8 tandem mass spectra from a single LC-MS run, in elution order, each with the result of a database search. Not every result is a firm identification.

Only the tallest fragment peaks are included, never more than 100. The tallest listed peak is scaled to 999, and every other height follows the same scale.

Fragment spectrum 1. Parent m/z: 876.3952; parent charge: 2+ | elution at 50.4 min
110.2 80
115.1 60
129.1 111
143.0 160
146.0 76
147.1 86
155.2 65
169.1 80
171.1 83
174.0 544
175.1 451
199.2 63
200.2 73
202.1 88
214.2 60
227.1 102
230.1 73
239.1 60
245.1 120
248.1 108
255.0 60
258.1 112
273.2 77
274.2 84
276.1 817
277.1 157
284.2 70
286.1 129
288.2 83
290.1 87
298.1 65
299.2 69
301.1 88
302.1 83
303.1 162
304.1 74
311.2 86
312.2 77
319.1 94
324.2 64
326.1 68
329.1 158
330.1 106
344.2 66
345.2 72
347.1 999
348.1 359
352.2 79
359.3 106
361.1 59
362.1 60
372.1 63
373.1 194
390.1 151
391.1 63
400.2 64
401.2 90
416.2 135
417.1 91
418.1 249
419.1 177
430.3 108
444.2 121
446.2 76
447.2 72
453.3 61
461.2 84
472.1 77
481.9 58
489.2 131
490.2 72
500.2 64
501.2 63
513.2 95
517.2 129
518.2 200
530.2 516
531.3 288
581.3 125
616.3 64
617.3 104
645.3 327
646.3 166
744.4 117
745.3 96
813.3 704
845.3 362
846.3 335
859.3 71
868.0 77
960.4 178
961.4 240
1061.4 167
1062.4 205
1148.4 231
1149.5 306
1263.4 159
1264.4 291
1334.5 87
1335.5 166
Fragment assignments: 175.1 -> y1; 303.1 -> y2; 416.2 -> y3; 530.2 -> y4; 645.3 -> y5; 744.4 -> y6; 845.3 -> y7; 960.4 -> y8; 1061.4 -> y9; 1148.4 -> y10; 1263.4 -> y11; 1334.5 -> y12; 276.1 -> b2; 347.1 -> b3; 418.1 -> b4; 489.2 -> b5; 286.1 -> y2-NH3; 513.2 -> y4-NH3; 258.1 -> b2-H2O; 329.1 -> b3-H2O; 400.2 -> b4-H2O; 248.1 -> a2; 319.1 -> a3; 390.1 -> a4; 461.2 -> a5; 646.3 -> y5 13C
Peptide candidates: {"GW(diox)AAADSTDTVDNLQR": 0.90}
Intensity explained: 41% | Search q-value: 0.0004 | Protein match: Virion structural protein (SPN3US_0149, G5DEP2)

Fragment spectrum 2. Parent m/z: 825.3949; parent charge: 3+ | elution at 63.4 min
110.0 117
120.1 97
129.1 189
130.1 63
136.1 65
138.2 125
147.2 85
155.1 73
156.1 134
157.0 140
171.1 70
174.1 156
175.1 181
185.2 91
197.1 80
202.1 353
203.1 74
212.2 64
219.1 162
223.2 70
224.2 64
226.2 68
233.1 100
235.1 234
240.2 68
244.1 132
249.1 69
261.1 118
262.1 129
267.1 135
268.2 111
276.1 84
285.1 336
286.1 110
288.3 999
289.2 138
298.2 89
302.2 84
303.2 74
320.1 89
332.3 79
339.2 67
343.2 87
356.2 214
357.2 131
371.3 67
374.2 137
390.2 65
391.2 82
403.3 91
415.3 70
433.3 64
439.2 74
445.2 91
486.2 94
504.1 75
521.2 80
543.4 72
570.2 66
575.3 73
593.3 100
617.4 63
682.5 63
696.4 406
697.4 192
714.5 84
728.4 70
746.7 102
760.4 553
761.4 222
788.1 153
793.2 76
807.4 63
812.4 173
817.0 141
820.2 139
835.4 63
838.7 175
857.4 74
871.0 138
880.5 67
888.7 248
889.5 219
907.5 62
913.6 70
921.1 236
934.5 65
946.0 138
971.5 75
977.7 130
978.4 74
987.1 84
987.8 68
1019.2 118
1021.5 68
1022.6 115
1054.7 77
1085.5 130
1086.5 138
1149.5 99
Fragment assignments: 175.1 -> y1; 288.3 -> y2; 403.3 -> y3; 1149.5 -> y9; 746.7 -> y12 2+; 820.2 -> y13 2+; 921.1 -> y15 2+; 977.7 -> y16 2+; 1086.5 -> y18 2+; 202.1 -> b2; 374.2 -> b4; 521.2 -> b5; 285.1 -> b3-H2O; 356.2 -> b4-H2O; 504.1 -> b5-NH3; 617.4 -> b6-NH3; 174.1 -> a2; 120.1 -> F immonium
Peptide candidates: {"NSTAM(ox)LTTFNEVNM(diox)KPIMDLR": 0.85}
Intensity explained: 28%

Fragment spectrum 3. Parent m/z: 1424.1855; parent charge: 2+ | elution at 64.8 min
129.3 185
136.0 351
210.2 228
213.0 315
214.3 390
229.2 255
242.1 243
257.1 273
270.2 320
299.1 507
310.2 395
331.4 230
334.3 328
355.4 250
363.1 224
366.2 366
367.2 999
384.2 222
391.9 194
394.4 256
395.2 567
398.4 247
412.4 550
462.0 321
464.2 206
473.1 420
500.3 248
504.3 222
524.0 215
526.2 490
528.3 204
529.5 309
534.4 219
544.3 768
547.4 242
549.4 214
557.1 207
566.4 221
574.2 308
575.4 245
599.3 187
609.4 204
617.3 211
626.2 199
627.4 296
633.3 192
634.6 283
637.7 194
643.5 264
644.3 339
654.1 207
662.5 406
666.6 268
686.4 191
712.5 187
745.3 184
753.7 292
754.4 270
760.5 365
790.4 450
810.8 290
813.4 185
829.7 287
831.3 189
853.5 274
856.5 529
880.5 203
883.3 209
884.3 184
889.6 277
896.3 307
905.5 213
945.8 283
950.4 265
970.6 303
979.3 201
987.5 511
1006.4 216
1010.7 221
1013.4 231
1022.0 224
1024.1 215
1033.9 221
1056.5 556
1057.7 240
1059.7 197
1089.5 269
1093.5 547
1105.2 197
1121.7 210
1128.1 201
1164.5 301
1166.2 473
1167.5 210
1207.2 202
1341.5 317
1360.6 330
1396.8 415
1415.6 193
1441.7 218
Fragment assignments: 310.2 -> y2; 473.1 -> y3; 544.3 -> y4; 643.5 -> y5; 1056.5 -> y8; 1396.8 -> y11; 987.5 -> y16 2+; 1093.5 -> y18 2+; 1360.6 -> y23 2+; 242.1 -> b2; 299.1 -> b3; 412.4 -> b4; 662.5 -> b6; 1059.7 -> b10; 526.2 -> y4-H2O; 626.2 -> y5-NH3; 754.4 -> y6-NH3; 395.2 -> b4-NH3; 644.3 -> b6-H2O; 856.5 -> b8-H2O; 214.3 -> a2; 384.2 -> a4; 547.4 -> a5; 136.0 -> Y immonium; 1057.7 -> y8 13C
Peptide candidates: {"QIGIYSPN(deam)GQQYTPQDREQVAYYK": 0.90}
Intensity explained: 34%

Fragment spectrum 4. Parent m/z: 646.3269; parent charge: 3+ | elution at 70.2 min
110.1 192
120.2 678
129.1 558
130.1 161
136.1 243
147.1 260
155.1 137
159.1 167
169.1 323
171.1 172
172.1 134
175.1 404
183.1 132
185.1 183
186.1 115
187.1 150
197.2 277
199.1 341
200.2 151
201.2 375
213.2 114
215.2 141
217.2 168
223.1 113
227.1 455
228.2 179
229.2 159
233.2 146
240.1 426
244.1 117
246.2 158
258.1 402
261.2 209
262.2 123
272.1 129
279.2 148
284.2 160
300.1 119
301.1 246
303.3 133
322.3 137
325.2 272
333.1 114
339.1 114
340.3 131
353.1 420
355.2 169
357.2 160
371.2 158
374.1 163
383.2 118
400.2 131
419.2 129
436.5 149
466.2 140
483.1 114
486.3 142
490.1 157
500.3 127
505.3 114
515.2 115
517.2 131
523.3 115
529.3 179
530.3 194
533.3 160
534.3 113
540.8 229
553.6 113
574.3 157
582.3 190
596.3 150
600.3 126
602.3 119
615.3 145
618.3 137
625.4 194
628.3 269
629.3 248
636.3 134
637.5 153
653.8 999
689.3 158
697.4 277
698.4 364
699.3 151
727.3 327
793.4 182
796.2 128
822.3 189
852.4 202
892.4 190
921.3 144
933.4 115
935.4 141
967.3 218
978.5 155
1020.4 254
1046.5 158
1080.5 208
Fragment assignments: 175.1 -> y1; 574.3 -> y4; 689.3 -> y5; 852.4 -> y6; 967.3 -> y7; 1080.5 -> y8; 540.8 -> y8 2+; 653.8 -> y10 2+; 727.3 -> y11 2+; 258.1 -> b2; 371.2 -> b3; 240.1 -> b2-H2O; 353.1 -> b3-H2O; 466.2 -> b4-H2O; 120.2 -> F immonium; 136.1 -> Y immonium
Peptide candidates: {"EQIIFPEIDYDK(cam)VDR": 0.85}
Intensity explained: 27%

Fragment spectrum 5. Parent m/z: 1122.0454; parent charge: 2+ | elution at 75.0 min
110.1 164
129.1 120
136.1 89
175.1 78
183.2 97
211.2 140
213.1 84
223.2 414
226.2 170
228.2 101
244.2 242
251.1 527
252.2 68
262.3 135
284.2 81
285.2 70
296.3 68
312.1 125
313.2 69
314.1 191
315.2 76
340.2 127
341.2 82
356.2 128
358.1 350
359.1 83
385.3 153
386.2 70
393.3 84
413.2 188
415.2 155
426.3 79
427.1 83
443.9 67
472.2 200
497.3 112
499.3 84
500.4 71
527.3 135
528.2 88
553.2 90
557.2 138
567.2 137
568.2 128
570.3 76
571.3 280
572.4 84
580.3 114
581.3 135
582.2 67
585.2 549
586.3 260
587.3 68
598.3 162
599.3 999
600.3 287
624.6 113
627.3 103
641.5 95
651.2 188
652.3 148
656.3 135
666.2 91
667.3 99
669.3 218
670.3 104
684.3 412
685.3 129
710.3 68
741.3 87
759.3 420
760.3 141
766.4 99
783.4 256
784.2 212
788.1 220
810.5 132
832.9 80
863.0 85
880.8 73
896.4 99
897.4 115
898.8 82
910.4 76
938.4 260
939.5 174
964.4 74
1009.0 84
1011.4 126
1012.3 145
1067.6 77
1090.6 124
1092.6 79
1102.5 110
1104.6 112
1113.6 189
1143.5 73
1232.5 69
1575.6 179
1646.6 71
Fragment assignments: 244.2 -> y2; 358.1 -> y3; 599.3 -> y6; 938.4 -> y9; 1232.5 -> y11; 228.2 -> b2; 585.2 -> b5; 684.3 -> b6; 783.4 -> b7; 896.4 -> b8; 1011.4 -> b9; 129.1 -> y1-H2O; 226.2 -> y2-H2O; 340.2 -> y3-H2O; 581.3 -> y6-H2O; 710.3 -> y7-H2O; 567.2 -> b5-H2O; 667.3 -> b6-NH3; 766.4 -> b7-NH3; 557.2 -> a5; 656.3 -> a6; 110.1 -> H immonium; 136.1 -> Y immonium; 359.1 -> y3 13C; 586.3 -> b5 13C; 600.3 -> y6 13C; 685.3 -> b6 13C; 939.5 -> y9 13C
Peptide candidates: {"(ac)-GQYGHVVIDMYPLEPGSNPK": 0.80}

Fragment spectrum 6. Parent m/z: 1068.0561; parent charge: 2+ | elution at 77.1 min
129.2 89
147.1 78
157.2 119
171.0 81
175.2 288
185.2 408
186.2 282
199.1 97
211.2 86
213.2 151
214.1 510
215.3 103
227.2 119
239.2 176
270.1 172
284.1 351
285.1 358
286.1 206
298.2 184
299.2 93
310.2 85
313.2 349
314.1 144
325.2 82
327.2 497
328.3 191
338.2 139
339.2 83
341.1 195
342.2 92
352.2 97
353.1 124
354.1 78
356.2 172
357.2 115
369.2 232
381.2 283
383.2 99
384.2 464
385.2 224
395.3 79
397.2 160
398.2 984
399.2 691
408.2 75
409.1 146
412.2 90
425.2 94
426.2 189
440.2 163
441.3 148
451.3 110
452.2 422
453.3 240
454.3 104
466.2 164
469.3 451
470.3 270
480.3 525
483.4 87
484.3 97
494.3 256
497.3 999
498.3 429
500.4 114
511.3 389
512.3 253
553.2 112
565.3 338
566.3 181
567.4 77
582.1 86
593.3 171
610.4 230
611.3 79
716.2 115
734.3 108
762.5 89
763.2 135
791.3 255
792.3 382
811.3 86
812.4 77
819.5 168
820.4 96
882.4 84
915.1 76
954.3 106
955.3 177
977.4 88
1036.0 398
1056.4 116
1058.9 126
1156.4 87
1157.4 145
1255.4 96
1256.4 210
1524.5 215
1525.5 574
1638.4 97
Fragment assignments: 175.2 -> y1; 792.3 -> y6; 955.3 -> y7; 1056.4 -> y8; 1157.4 -> y9; 1256.4 -> y10; 1525.5 -> y13; 185.2 -> b2; 284.1 -> b3; 398.2 -> b4; 497.3 -> b5; 610.4 -> b6; 381.2 -> b4-NH3; 480.3 -> b5-NH3; 593.3 -> b6-NH3; 157.2 -> a2; 469.3 -> a5; 1058.9 -> precursor-H2O 2+; 498.3 -> b5 13C; 611.3 -> b6 13C
Peptide candidates: {"LAVNVIPGDVTTYPEYVQ(deam)R": 0.80}

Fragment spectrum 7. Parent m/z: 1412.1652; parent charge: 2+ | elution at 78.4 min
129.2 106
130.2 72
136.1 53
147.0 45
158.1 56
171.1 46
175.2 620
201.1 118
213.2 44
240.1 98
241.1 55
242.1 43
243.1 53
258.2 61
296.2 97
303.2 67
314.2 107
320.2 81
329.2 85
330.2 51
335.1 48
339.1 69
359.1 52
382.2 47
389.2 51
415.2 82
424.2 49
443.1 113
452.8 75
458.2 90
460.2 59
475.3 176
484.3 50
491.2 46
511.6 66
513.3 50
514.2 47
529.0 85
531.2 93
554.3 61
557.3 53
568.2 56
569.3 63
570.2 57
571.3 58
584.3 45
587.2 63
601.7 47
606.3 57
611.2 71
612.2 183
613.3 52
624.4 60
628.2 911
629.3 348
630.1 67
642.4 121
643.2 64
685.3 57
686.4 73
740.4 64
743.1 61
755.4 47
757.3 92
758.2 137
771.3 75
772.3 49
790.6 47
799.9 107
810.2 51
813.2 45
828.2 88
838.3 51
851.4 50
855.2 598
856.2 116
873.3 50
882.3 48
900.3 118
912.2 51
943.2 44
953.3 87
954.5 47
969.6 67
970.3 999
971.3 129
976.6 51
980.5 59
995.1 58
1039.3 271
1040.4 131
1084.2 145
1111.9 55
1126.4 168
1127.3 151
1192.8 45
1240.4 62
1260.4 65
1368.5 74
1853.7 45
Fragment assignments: 175.2 -> y1; 475.3 -> y3; 969.6 -> y7; 1260.4 -> y10; 320.2 -> b2; 612.2 -> b4; 740.4 -> b5; 855.2 -> b6; 970.3 -> b7; 1084.2 -> b8; 158.1 -> y1-NH3; 458.2 -> y3-NH3; 587.2 -> y4-NH3; 851.4 -> y6-NH3; 303.2 -> b2-NH3; 838.3 -> b6-NH3; 953.3 -> b7-NH3; 584.3 -> a4; 613.3 -> b4 13C; 856.2 -> b6 13C; 954.5 -> b7-NH3 13C; 971.3 -> b7 13C
Peptide candidates: {"YRYEQDDNPLGVIGSFTYTEK(cam)DR": 0.35}

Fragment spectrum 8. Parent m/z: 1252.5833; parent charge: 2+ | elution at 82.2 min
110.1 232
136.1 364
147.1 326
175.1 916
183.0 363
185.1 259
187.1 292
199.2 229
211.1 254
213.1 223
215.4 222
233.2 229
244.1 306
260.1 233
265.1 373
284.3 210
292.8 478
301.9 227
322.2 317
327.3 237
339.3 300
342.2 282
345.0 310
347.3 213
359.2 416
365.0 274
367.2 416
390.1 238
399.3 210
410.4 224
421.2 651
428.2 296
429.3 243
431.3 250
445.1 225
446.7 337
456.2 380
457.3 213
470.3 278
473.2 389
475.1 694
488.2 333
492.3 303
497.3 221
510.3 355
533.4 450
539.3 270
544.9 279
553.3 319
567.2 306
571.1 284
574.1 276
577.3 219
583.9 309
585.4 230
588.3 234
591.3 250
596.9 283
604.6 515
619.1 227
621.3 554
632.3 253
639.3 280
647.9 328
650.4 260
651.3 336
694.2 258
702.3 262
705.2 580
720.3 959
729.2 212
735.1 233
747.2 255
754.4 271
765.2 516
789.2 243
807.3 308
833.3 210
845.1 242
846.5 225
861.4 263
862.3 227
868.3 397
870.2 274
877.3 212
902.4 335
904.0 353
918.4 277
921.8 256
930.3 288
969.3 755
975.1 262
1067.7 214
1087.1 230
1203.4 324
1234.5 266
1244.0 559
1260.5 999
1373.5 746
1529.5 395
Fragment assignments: 175.1 -> y1; 475.1 -> y3; 705.2 -> y5; 868.3 -> y6; 969.3 -> y7; 1203.4 -> y9; 1260.5 -> y10; 1373.5 -> y11; 1529.5 -> y13; 421.2 -> b3; 765.2 -> b6; 747.2 -> b6-H2O; 265.1 -> a2
Peptide candidates: {"YEQDDNPLGVIGSFTYTEK(cam)DR": 0.70, "YEQDDNPLGVIGSFTYTEKD(cam)R": 0.05}
Too few site-determining ions to place the modification firmly.

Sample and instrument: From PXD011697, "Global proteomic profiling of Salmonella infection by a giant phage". The sample originates from Salmonella phage SPN3US. The proteins had been digested by trypsin. Spectra were acquired on Orbitrap Fusion Lumos. The fragment scans are low resolution (about ±0.5 m/z).